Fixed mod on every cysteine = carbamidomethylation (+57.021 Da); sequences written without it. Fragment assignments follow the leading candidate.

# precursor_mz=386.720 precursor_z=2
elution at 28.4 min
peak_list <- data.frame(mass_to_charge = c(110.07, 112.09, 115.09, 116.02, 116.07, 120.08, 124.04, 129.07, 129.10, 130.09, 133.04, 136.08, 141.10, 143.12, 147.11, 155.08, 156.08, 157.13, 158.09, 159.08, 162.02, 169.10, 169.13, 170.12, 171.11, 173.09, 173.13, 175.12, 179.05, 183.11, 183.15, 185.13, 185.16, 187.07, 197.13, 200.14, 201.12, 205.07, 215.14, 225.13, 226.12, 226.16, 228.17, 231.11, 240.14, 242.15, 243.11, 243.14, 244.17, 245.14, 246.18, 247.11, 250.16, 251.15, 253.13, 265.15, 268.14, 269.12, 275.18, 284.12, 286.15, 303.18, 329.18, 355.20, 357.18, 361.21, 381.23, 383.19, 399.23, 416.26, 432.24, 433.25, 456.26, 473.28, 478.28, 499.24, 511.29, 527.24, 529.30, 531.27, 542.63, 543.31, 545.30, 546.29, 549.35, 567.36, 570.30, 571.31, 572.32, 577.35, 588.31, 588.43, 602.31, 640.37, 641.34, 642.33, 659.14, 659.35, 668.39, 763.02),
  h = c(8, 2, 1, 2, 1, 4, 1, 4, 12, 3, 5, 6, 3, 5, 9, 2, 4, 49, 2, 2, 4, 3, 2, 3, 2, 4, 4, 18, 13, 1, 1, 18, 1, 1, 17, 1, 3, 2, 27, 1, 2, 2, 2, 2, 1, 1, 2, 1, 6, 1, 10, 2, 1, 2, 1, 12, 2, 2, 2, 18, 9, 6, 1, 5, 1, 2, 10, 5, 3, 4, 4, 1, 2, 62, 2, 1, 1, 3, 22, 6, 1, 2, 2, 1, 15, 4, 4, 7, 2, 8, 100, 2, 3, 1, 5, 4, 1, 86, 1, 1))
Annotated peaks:
ion	m/z
y1	175.12
y2	303.18
y3	416.26
y4	473.28
y5	588.31
y6	659.35
b2	185.13
y1-17	158.09
y2-17	286.15
y3-17	399.23
y4-17	456.26
y5-18	570.30
y6-18	641.34
a2	157.13
internal GL-28	143.12
internal AD-28	159.08
internal GL	171.11
internal AD	187.07
internal LQ	242.15
imm R-17	112.09
Ranked matches:
1) LADGLQR (secure, 99%)
Modified residues: none | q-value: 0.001 | Order not fixed by the main ion series: none

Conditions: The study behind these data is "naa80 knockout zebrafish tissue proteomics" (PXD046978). Taxon: Danio rerio. Enzymatic digestion was performed using trypsin. Acquisition: HCD on Orbitrap Exploris 480.